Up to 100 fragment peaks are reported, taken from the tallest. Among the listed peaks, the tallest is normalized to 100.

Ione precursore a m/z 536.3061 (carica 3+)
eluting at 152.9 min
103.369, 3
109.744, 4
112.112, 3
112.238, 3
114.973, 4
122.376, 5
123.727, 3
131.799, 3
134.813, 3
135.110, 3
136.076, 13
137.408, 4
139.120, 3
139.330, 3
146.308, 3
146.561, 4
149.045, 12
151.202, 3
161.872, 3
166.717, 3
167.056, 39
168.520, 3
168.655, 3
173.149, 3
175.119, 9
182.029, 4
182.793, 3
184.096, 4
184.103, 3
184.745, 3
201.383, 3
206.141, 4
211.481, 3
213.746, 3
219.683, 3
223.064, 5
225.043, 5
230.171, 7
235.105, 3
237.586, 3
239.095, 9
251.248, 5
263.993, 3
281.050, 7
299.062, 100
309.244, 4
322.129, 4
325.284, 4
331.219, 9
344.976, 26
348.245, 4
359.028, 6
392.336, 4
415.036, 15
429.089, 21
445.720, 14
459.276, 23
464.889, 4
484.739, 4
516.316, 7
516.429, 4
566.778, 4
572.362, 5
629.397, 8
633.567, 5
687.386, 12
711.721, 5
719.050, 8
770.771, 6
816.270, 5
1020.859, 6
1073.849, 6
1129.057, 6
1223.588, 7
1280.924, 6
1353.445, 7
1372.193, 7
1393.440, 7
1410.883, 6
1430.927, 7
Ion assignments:
y1+: 175.119
y4+: 516.316
y5+: 629.397
b1+: 331.219
b2+: 459.276
b3+: 572.362
b4+: 687.386
imm. Y: 136.076
tag ion: 230.171
Interpretation: [+229.1629]-TQIDQYIDLIR (0.90)
PTMs: a TMT 6/10/11-plex tag on the N-terminus | Elemental formula: C69[13C]4H120N17[15N]O22 | Neutral mass: 1605.896 Da | Order taken from the database: Q5-Y6, D8-I10

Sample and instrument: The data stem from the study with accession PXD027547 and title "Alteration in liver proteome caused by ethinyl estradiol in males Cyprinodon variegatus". The sample was taken from Cyprinodon variegatus. Experimental condition: run type: fraction series; material: liver; sex: male; TMT mix: 5 ethinyl estradiol 100 ng/L pools and 5 solvent control (DMSO) pools; time: 7 days exposure. Peptides were generated by digestion with trypsin. Spectra were acquired on LTQ Orbitrap Elite.